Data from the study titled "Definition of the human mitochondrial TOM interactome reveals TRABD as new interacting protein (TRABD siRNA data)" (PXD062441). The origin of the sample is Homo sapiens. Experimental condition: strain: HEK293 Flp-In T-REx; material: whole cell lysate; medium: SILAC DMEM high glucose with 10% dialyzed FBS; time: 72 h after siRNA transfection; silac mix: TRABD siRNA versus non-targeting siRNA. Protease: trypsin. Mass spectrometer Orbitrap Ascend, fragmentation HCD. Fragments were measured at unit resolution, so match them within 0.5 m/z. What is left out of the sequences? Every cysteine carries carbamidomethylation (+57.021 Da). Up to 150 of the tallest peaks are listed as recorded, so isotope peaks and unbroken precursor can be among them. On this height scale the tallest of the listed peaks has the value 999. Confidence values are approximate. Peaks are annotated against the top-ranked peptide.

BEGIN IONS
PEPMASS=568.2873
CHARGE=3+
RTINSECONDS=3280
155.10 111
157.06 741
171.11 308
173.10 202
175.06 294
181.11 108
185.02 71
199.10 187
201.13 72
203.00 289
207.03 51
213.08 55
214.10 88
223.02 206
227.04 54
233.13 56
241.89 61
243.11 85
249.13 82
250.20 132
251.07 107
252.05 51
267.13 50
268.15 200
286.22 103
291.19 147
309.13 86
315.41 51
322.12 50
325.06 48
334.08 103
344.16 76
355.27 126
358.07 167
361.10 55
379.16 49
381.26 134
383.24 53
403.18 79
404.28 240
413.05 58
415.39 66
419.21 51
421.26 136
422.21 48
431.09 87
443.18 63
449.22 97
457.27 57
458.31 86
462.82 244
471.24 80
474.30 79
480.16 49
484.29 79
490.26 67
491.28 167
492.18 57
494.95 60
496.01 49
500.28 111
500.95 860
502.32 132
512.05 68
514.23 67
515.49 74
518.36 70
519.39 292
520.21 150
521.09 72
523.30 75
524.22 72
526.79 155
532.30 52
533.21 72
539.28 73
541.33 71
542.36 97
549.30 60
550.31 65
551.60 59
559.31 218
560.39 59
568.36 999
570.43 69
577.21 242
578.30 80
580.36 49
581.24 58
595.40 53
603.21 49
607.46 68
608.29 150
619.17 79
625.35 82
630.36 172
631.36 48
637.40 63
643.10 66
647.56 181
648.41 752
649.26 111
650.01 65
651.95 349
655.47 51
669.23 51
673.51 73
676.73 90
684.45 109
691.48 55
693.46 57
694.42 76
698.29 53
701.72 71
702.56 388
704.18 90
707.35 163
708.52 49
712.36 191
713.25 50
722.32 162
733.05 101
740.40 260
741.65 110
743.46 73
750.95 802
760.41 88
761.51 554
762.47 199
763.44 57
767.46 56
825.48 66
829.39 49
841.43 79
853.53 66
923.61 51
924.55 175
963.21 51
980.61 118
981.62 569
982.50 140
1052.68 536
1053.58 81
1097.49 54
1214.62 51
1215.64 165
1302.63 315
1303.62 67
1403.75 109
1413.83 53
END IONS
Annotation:
  155.10 y1 +K[+8.0142]
  291.19 y2 +K[+8.0142]
  404.28 y3 +L
  519.39 y4 +D
  648.41 y5 +E
  761.51 y6 +I
  924.55 y7 +Y
  981.62 y8 +G
  491.28 y8++
  1052.68 y9 +A
  526.79 y9++
  1215.64 y10 +Y
  608.29 y10++
  1302.63 y11 +S
  651.95 y11++
  1403.75 y12 +T
  702.56 y12++
  750.95 y13++ +P
  500.95 y13+++
  203.00 b2 +SD
  722.32 b7
  502.32 y4-NH3
  630.36 y5-H2O
  743.46 y6-H2O
  383.24 b4-H2O
  175.06 a2
  381.26 y6++ or b8-H2O++
  462.82 y7++ or b9-H2O++
  649.26 y5 13C
  762.47 y6 13C
  982.50 y8 13C
  1053.58 y9 13C
  1303.62 y11 13C
Interpretation: SDPTSYAGYIEDLK[+8.0142]K[+8.0142] - secure
Mods: a heavy SILAC label on K14 and a heavy SILAC label on K15 | Theoretical neutral mass: 1701.8432 Da | Error: -1.9 ppm | Cleavages seen: 13 of 14 | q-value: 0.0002 | From protein: Sodium/potassium-transporting ATPase subunit beta-3 (ATP1B3, P54709) | Species: Homo sapiens | Observed mass: 1701.840 Da